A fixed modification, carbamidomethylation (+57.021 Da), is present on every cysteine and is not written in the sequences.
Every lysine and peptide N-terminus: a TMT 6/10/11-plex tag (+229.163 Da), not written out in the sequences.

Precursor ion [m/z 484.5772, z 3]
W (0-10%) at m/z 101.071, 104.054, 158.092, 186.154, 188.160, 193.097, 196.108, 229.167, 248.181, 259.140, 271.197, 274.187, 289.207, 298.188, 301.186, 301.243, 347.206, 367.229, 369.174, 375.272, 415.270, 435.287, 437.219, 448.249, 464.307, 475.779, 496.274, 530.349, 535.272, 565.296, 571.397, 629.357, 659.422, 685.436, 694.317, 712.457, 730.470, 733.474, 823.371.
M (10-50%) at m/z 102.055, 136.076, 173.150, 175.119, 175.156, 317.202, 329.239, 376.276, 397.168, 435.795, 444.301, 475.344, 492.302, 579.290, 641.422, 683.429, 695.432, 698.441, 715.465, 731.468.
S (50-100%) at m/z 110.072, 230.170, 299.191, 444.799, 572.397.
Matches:
1) VYHEDMTATR (high)
Modified residues: only the fixed ones; Formula: C59[13C]4H99N16[15N]O20S; Theoretical neutral mass: 1450.7078 Da; Matched intensity: 32%; Cleavages seen: 8 of 9; Organism: Homo sapiens; Neutral mass: 1450.710 Da; Residues the ladder does not order: A8-T9
Peak labels: 102.06 = Imm-E, 104.05 = Imm-M, 110.07 = Imm-H, 136.08 = Imm-Y, 158.09 = y1-NH3, 175.12 = y1, 230.17 = cleaved tag, 259.14 = y2-NH3, 301.24 = a1, 329.24 = b1, 347.21 = y3, 437.22 = b5^2, 448.25 = y4, 464.31 = a2, 492.30 = b2, 579.29 = y5, 629.36 = b3, 694.32 = y6, 823.37 = y7

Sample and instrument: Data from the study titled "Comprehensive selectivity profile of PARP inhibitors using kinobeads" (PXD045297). The origin of the sample is Homo sapiens. The digestion used trypsin.